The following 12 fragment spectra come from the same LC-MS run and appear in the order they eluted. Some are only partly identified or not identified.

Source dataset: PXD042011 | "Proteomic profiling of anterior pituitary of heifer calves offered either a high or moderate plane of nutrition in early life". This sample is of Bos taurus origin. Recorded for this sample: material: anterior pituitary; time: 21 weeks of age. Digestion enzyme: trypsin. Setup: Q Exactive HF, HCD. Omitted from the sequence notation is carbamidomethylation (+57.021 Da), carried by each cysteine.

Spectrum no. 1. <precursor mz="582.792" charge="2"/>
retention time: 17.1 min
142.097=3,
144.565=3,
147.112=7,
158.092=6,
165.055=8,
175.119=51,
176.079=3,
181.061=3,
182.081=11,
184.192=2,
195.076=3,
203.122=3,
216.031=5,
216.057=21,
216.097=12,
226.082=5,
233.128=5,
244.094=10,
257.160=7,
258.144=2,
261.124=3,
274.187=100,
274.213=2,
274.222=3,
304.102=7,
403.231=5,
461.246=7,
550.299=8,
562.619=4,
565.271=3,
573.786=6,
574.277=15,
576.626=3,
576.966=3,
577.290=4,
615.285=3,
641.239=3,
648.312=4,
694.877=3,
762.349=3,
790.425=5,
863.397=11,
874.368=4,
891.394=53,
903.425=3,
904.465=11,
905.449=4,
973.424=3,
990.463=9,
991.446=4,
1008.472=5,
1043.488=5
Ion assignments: nothing assigned
Best hit: no reliable match

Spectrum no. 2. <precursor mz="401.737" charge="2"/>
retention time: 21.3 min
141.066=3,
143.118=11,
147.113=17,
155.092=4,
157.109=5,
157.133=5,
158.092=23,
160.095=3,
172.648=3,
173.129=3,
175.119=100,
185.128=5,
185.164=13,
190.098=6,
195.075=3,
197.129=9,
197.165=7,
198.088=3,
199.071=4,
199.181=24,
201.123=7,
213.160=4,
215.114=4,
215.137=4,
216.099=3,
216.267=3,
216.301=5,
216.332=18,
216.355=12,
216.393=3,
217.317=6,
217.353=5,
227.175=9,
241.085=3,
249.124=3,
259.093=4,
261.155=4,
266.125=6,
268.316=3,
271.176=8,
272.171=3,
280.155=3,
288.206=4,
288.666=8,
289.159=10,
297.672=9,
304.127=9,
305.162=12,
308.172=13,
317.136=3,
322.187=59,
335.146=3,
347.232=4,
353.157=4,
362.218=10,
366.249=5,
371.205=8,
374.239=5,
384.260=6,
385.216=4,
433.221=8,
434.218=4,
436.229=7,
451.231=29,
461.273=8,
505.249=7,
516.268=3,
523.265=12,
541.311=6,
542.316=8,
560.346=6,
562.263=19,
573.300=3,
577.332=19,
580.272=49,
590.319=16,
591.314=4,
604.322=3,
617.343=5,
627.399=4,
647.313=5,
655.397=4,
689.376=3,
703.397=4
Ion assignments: 147.113 y1, 590.319 y6, 185.164 a2, 542.316 b5, 374.239 y4, 703.397 y7, 261.155 y3, 213.160 b2
Best hit: VLSELGGK (45%)

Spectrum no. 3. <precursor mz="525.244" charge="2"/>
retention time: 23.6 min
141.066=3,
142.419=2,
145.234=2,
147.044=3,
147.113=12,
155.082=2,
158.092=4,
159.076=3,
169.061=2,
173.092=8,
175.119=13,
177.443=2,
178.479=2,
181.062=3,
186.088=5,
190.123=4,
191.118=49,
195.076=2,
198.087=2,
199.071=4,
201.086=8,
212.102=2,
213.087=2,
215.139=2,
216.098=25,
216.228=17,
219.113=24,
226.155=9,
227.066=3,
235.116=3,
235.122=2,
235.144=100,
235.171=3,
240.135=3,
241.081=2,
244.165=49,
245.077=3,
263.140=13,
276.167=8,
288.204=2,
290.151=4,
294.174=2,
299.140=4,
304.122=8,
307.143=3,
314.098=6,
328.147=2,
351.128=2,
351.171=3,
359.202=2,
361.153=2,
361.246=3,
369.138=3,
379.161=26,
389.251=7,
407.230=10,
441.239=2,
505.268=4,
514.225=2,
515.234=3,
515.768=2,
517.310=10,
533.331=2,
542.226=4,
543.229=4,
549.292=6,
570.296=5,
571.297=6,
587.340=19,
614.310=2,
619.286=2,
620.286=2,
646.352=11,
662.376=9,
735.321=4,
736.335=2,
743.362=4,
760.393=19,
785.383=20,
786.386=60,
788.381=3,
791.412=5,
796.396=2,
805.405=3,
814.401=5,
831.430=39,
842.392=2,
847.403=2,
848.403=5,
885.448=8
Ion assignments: nothing assigned
Best hit: none found
Several fragments fit a peptide of similar m/z: AFANEQLTR, charge 2, m/z 525.27; its peaks: 175.119 y1, 219.113 b2, 276.167 y2, 290.151 b3, 389.251 y3, 517.310 y4, 646.352 y5, 760.393 y6, 831.430 y7

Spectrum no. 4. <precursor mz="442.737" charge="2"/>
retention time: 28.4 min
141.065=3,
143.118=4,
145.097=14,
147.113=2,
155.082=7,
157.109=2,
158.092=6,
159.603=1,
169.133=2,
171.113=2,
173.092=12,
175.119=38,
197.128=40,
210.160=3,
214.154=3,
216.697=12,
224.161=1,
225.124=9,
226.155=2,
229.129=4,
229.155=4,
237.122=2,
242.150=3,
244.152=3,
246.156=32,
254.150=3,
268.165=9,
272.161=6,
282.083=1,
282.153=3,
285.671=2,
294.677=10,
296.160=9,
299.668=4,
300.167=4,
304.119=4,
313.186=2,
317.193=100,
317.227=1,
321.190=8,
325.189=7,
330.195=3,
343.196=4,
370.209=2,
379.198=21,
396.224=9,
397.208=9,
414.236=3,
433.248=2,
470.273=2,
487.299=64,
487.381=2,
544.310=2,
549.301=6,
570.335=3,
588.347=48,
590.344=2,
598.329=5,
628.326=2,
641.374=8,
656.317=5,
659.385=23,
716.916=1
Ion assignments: nothing assigned
Best hit: unknown

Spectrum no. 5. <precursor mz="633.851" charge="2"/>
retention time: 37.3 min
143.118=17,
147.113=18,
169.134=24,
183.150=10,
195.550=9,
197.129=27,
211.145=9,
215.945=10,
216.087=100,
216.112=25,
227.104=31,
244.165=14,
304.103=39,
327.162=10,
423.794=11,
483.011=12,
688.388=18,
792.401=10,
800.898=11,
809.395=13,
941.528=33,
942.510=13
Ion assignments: 941.528 y9, 197.129 b2, 169.134 a2, 688.388 y6, 147.113 y1
Best hit: VPEPGVPTETIK (85%)

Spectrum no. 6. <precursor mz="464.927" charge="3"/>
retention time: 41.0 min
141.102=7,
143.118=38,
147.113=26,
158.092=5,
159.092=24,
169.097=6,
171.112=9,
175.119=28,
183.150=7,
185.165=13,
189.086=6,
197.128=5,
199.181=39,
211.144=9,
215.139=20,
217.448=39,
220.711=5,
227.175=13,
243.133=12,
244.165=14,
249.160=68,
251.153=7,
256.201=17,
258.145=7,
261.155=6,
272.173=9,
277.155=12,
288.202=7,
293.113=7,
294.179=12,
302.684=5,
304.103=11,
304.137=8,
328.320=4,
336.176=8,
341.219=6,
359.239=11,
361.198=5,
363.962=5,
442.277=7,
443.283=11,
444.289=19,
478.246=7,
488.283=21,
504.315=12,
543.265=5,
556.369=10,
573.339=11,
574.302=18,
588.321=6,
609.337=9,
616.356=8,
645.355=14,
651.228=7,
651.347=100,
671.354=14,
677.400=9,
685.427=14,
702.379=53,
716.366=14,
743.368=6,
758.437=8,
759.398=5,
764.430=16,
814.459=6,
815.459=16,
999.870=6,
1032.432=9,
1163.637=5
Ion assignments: nothing assigned
Best hit: not identified

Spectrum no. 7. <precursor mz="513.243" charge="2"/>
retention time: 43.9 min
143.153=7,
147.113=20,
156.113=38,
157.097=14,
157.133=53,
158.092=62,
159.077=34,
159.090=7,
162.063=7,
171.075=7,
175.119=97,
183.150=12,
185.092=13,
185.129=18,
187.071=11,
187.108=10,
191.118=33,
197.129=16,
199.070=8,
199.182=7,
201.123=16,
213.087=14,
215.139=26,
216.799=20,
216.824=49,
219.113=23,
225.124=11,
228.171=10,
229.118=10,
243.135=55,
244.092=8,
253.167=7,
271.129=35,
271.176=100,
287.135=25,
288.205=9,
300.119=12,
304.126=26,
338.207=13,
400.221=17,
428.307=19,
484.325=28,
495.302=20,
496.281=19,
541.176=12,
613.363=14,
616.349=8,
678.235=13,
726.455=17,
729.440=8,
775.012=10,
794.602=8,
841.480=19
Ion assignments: nothing assigned
Best hit: no confident match
Several fragments fit a peptide of similar m/z: SPDLEPVLR, charge 2, m/z 513.29; its peaks: 175.119 y1, 185.092 b2, 288.205 y2, 300.119 b3, 484.325 y4, 613.363 y5, 726.455 y6, 841.480 y7

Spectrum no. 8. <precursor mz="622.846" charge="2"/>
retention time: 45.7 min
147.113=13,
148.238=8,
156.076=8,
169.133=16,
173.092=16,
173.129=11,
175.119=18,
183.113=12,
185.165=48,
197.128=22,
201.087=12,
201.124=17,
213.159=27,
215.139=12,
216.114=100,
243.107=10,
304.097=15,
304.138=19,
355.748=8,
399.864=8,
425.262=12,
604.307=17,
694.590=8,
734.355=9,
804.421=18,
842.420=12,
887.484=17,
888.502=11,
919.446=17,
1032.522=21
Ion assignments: 185.165 a2, 213.159 b2, 1032.522 y9, 175.119 y1, 804.421 y7, 604.307 y5, 919.446 y8
Best hit: LVLDTVNEVSR (95%)

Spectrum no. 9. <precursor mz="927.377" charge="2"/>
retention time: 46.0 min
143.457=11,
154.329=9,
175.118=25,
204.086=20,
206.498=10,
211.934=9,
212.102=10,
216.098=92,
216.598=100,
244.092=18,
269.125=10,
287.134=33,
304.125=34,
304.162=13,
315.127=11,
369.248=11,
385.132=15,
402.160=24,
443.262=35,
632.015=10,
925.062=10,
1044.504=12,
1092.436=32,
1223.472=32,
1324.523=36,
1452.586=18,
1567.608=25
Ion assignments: nothing assigned
Best hit: none found

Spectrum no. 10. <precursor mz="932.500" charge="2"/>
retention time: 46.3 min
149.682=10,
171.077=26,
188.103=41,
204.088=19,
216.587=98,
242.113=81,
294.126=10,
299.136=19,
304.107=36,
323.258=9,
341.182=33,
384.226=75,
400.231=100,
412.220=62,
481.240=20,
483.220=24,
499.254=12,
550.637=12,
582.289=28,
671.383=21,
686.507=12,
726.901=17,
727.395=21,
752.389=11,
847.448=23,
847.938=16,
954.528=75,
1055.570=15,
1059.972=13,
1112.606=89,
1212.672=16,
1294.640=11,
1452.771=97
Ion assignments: nothing assigned
Best hit: none found

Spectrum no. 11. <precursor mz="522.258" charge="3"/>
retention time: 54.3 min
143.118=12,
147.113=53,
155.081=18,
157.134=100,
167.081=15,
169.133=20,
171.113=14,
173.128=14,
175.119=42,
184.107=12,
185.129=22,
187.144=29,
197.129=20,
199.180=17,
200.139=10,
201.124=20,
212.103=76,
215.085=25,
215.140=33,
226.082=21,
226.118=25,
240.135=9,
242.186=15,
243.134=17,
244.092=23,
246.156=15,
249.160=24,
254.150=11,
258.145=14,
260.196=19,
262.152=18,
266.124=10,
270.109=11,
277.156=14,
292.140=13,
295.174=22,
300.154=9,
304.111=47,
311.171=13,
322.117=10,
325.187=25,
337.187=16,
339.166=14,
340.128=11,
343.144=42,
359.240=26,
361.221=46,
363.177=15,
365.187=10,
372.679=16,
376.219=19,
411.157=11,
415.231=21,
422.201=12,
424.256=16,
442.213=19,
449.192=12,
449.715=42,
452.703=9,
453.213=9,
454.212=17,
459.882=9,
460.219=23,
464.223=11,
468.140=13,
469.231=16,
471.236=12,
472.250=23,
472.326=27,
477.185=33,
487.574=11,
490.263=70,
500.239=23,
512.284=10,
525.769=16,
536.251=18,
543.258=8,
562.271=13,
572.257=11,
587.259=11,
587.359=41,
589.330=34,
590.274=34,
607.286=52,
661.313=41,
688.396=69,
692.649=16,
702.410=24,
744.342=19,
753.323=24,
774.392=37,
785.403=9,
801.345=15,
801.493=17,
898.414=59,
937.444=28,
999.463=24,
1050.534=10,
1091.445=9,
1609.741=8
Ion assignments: nothing assigned
Best hit: no reliable match

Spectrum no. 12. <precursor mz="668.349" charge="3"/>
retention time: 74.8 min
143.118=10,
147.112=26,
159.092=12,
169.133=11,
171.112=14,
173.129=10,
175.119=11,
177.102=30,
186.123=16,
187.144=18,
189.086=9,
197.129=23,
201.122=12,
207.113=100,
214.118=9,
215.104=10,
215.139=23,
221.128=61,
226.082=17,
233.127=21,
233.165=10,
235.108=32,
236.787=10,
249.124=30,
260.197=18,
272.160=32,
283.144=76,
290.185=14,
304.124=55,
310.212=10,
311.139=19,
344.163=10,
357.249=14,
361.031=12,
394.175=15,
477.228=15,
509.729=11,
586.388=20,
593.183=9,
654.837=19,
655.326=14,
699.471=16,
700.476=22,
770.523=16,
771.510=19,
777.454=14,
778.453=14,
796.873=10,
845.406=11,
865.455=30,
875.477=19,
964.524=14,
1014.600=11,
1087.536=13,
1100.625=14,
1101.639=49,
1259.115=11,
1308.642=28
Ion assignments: 283.144 a2, 272.160 internal TLG, 865.455 y7, 1308.642 y12, 147.112 y1, 875.477 b8-H2O, 311.139 b2, 654.837 y12^2, 394.175 b3-H2O, 655.326 y5
Best hit: YFTLGLPTGSTPLGCYKK (70%)